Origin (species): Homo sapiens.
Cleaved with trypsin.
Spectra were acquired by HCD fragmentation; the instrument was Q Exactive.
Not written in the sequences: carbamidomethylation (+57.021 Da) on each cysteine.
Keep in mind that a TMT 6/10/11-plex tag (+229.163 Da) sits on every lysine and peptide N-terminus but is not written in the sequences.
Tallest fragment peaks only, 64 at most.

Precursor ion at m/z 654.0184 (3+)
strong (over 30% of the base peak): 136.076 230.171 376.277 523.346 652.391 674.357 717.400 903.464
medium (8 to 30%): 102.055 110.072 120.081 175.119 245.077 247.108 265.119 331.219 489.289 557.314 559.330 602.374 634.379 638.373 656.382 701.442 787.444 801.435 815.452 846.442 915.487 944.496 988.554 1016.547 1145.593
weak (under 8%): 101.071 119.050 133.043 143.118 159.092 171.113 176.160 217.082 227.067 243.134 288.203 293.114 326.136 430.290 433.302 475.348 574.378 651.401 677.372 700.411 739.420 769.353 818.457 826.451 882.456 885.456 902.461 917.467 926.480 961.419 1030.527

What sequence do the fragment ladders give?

The 3+ precursor ion, m/z 654.0184, has neutral mass 1959.033 Da.

For the y series, read from the C-terminus and start from water plus a proton (19.018):
y1 376.277: +357.259 = K(+229.16)
y2 523.346: +147.069 = F
y3 652.391: +129.045 = E
y4 815.452: +163.061 = Y
y5 944.496: +129.044 = E
Subtracting the last y ion from MH+: 1015.54 = an open gap

b ladder (N-terminus first), start = proton (1.007):
b1 331.219: +330.212 = T with the terminal +229.16
b3 489.289: +158.070 = a mass that would fit A + S, or G + T
b4 602.374: +113.085 = L/I
b5 717.400: +115.026 = D
b6 846.442: +129.042 = E
b7 903.464: +57.022 = G
b8 1016.547: +113.083 = L/I
b9 1145.593: +129.046 = E

Together the steps give T[gap 158.070]LDEGLEYEFK, with each open stretch written as its mass. Any L could be I.

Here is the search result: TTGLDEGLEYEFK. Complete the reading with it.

158.070 = TG (calculated 158.069)
The whole peptide comes to 1959.024 Da, against 1959.033 measured.

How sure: 99%
Identified fragments: {"102.055": "E immonium", "120.081": "F immonium", "136.076": "Y immonium", "143.118": "internal GL-28", "171.113": "internal GL", "217.082": "internal DE-28", "227.067": "internal DE-18", "230.171": "intact tag", "243.134": "internal LE", "245.077": "internal DE", "265.119": "internal EY-28", "293.114": "internal EY", "331.219": "b1", "376.277": "y1", "489.289": "b3", "523.346": "y2", "574.378": "a4", "602.374": "b4", "634.379": "y3-18", "652.391": "y3", "717.400": "b5", "815.452": "y4", "846.442": "b6", "885.456": "b7-18", "903.464": "b7", "926.480": "y5-18", "944.496": "y5", "988.554": "a8", "1016.547": "b8", "1145.593": "b9"}
Probably mixed in: SLEDLQDEYDFK (3+, m/z 654.01): b2 430.290, b3 559.330, y3 638.373, b4 674.357, b5 787.444, y4 801.435, b7 1030.527